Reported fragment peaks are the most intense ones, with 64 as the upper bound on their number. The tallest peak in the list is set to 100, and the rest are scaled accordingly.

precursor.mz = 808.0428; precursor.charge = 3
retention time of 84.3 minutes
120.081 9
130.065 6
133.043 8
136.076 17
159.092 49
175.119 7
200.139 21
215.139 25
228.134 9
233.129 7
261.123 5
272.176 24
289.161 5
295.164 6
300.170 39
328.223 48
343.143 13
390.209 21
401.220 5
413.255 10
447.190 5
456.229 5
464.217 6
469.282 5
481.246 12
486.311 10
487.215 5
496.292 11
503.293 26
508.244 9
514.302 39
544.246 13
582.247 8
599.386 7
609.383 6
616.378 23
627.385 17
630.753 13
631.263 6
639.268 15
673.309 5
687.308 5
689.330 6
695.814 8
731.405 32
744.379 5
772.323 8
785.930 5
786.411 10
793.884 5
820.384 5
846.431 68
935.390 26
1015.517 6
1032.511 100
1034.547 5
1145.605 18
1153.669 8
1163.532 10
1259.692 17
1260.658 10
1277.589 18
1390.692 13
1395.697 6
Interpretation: YPDAK(+114.04)MDPMNIWDDIITNR [0.99]
Error: -1.1 ppm | Bond coverage: 16 of 18 | Protein: DNA-dependent protein kinase catalytic subunit (PRKDC, P78527)
Peak annotations:
- 136.076: imm(Y)
- 159.092: imm(W)
- 175.119: y1
- 200.139: int NI-CO
- 215.139: int IT
- 228.134: int NI
- 233.129: a2
- 261.123: b2
- 272.176: int IW-CO
- 289.161: y2
- 300.170: int IW
- 328.223: int IIT
- 343.143: int PMN
- 390.209: y3
- 447.190: b4
- 456.229: int PMNI
- 503.293: y4
- 508.244: y8-NH3++
- 582.247: b9++
- 616.378: y5
- 630.753: b10-NH3++
- 631.263: b10-NH3++ isotope
- 639.268: b10++
- 687.308: b11-NH3++
- 689.330: b5
- 695.814: b11++
- 731.405: y6
- 744.379: y12++
- 772.323: int PDAK(+114.04)MD
- 820.384: b6
- 846.431: y7
- 935.390: b7
- 1032.511: y8
- 1145.605: y9
- 1390.692: y11

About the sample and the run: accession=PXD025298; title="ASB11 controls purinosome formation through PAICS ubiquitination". Source species: Homo sapiens. Sample conditions: material: kidney cells; treatment: proteasome inhibitor MG132; dose: 1 mM; time: 16 hours; medium: SILAC DMEM with 10% dialyzed fetal bovine serum; extract: K-ε-GG ubiquitin remnant peptide enrichment; method: SILAC (heavy Arg10/Lys6 vs light), Orbitrap Elite; silac mix: ASB11 overexpression (heavy) vs empty vector (light). Proteolysis was carried out with trypsin. Method used for fragmentation: HCD.